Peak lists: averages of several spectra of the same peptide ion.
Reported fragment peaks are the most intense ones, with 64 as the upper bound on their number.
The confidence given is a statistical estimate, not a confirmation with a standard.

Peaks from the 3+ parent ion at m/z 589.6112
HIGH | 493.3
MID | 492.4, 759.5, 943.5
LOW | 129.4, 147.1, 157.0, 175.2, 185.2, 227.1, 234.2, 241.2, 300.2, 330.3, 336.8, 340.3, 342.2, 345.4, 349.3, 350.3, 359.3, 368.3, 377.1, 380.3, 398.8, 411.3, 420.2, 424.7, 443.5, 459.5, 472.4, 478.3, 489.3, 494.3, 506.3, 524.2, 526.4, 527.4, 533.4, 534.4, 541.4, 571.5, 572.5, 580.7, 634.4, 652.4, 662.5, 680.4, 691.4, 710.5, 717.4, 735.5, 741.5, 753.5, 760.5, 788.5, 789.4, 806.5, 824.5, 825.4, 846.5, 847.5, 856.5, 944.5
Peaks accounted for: 234.2 = y2 | 349.3 = y3 | 420.2 = y4 | 533.4 = y5 | 662.5 = y6 | 759.5 = y7 | 846.5 = y8 | 943.5 = y9 | 472.4 = y9++ | 524.2 = b4 | 652.4 = b5 | 753.5 = b6 | 824.5 = b7 | 741.5 = y7-H2O | 506.3 = b4-H2O | 806.5 = b7-H2O | 534.4 = y5 iso1 | 760.5 = y7 iso1 | 825.4 = b7 iso1 | 847.5 = y8 iso1 | 944.5 = y9 iso1
Likeliest peptide: EEQHQTAPSPELADSK
Match confidence: 99%
Alternative assignments: n/a
Modified residues: none
Theoretical neutral mass: 1765.8119 Da
Intensity explained: 31%
Bonds covered: 11 of 15

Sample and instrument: organism=Zea mays. These are HCD spectra. Fragment m/z values are accurate only to about 0.5.